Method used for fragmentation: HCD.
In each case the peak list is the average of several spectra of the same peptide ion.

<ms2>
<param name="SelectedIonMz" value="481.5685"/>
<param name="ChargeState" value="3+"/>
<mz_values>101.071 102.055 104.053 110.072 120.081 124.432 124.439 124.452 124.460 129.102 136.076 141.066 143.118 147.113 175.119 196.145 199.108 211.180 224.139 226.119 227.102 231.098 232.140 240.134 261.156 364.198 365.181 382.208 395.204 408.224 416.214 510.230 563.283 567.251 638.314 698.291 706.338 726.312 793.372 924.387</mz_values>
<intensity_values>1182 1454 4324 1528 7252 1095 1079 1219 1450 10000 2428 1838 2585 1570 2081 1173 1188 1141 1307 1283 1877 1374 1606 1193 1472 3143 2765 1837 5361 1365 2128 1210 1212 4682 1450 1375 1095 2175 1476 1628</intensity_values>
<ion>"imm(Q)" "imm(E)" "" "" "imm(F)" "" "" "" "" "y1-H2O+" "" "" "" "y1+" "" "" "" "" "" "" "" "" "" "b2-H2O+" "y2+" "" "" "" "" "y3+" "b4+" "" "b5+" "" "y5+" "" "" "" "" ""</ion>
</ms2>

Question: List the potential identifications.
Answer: KESAFNQTEFNK, 0.99

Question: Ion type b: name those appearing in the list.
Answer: b4 and b5.

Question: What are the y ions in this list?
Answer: y1, y2, y3 and y5.